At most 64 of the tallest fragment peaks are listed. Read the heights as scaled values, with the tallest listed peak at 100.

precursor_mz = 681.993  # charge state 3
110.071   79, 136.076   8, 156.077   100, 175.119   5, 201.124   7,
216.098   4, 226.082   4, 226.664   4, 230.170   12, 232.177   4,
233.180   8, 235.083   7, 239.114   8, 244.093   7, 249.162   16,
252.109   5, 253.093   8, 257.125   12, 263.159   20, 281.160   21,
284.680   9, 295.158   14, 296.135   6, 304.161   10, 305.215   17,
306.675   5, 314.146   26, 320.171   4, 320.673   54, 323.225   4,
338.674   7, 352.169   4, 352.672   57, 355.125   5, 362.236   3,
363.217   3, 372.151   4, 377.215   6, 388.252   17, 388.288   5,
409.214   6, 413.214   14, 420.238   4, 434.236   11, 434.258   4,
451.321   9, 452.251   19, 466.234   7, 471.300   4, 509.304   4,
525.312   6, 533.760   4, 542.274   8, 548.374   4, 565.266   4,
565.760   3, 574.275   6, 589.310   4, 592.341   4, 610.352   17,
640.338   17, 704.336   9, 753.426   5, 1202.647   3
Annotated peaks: 156.077 -> y(1) | 257.125 -> y(2) | 314.146 -> y(3) | 413.214 -> y(4) | 640.338 -> y(6) | 320.673 -> y(6)^2+ | 452.251 -> b(1) | 589.310 -> b(2) | 295.158 -> b(2)^2+ | 704.336 -> b(3) | 352.672 -> b(3)^2+ | 409.214 -> b(4)^2+ | 466.234 -> b(5)^2+ | 574.275 -> b(7)^2+ | 239.114 -> y(2)-H2O | 296.135 -> y(3)-H2O | 525.312 -> b(2)-CH4SO | 753.426 -> b(4)-CH4SO | 565.266 -> b(7)-H2O^2+ | 565.760 -> b(7)-NH3^2+ | 216.098 -> int(NT) | 244.093 -> int(DQ) | 253.093 -> int(HD) | 372.151 -> int(QEN) | 110.071 -> immonium H | 305.215 -> tag ion
Leading candidate: (tmtpro)-M(ox)HDLNTDQENLVGTH 99%
Formula: C78[13C]7H135N23[15N]2O31S
Calculated mass: 2042.9652 Da
Protein: Mitotic checkpoint protein BUB3 (BUB3, O43684)
Protein's organism: Homo sapiens
Order not shown by the fragments: T6-D7, Q8-E9, N10-L11

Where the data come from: The sample analysed here came from Homo sapiens. Experimental condition: strain: LNCaP; material: nuclear lysate. Protease: trypsin. MS/MS on Orbitrap Exploris 480, fragmentation by HCD.